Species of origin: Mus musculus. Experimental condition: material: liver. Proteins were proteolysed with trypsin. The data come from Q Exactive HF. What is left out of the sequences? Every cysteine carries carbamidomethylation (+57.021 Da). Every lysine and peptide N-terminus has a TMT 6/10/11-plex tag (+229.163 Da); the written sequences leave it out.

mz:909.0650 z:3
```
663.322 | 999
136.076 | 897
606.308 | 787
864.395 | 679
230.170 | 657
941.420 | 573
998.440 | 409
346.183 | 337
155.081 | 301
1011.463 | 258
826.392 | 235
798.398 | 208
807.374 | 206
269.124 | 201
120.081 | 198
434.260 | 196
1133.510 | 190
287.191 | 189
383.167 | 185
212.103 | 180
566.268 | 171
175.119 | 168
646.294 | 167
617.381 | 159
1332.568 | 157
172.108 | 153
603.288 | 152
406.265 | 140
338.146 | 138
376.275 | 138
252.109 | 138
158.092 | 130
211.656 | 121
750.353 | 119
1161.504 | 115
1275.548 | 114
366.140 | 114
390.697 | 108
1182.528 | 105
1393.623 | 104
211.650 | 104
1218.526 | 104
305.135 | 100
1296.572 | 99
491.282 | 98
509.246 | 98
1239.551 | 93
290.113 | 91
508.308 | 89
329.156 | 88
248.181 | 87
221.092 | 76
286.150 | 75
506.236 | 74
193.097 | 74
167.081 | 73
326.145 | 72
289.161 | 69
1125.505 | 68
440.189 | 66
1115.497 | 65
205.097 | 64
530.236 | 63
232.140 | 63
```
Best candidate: GFGDGYN[+0.9840]GYGGGPGGGNFGGSPGYGGGR (near certain, 99%)
Formula: C116[13C]4H162N33[15N]O40 | Calculated mass: 2724.1792 Da | Mass error: -2.2 ppm | Bond coverage: 25 of 27 | Precursor neutral mass: 2724.173 Da | Stretches of unproven order: G5-Y6, S21-P22
Assigned peaks: 120.081 (imm(F)) | 136.076 (imm(Y)) | 155.081 (internal GP) | 158.092 (y(1)-NH3+) | 175.119 (y(1)+) | 193.097 (internal GY-CO) | 205.097 (internal FG) | 212.103 (internal GGP) | 221.092 (internal GY) | 230.170 (intact tag) | 232.140 (y(2)+) | 269.124 (internal GGGP) | 287.191 (b(1)+) | 289.161 (y(3)+) | 329.156 (y(4)-NH3+) | 346.183 (y(4)+) | 383.167 (internal PGGGN) | 406.265 (a(2)+) | 434.260 (b(2)+) | 491.282 (b(3)+) | 506.236 (y(11)++) | 509.246 (y(5)+) | 530.236 (internal PGGGNF) | 566.268 (y(6)+) | 606.308 (b(4)+) | 646.294 (y(7)-NH3+) | 750.353 (y(8)+) | 798.398 (a(6)+) | 807.374 (y(9)+) | 826.392 (b(6)+) | 864.395 (y(10)+) | 941.420 (b(7)+) | 998.440 (b(8)+) | 1011.463 (y(11)+) | 1125.505 (y(12)+) | 1133.510 (a(9)+) | 1161.504 (b(9)+) | 1182.528 (y(13)+) | 1218.526 (b(10)+) | 1239.551 (y(14)+) | 1275.548 (b(11)+) | 1296.572 (y(15)+) | 1332.568 (b(12)+) | 1393.623 (y(16)+)